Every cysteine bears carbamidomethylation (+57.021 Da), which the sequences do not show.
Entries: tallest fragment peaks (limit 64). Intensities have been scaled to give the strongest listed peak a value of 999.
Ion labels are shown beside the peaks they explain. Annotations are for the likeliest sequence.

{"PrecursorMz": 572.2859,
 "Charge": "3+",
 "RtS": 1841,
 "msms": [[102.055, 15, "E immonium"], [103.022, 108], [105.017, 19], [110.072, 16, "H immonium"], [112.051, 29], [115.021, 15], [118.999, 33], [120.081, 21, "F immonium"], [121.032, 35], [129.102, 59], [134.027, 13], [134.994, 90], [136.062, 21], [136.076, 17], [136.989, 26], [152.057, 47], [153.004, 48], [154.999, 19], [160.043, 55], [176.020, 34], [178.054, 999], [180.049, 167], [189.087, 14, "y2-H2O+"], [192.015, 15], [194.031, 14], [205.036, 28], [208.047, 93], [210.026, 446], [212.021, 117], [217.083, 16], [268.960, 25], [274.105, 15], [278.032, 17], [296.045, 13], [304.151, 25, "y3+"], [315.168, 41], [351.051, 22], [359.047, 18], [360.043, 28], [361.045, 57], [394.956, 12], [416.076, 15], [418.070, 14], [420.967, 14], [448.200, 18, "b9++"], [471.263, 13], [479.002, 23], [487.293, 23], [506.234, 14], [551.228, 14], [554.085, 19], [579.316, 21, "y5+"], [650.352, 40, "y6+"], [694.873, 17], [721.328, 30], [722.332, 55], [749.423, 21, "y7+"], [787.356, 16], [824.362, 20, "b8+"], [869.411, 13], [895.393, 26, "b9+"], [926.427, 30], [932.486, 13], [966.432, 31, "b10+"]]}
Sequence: GSHLDQGEAAVAFKPTS
Estimated confidence: 90%
Lower-ranked matches: none
Mods: none
Molecular formula: C74H115N21O26
Precursor mass error: +2.1 ppm
Matched intensity: 8%
Protein: Epidermal growth factor receptor kinase substrate 8 (EPS8, Q12929)
Taxon: Homo sapiens
Precursor neutral mass: 1713.836 Da
Specificity: one end was not made by the enzyme

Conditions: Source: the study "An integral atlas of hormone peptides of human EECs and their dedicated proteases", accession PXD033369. Derived from Homo sapiens. Lysates: urea lysis, methanol/chloroform peptide extraction; supernatants acidified. Reduction/alkylation, Oasis HLB SPE. Nano-LC C18 (Poroshell 50 cm), 95 min gradient, Orbitrap Exploris 480 DDA, stepped HCD. Conditions of this sample: genotype: PCSK1 knockout. Digestion enzyme: trypsin. Data acquired on Orbitrap Exploris 480.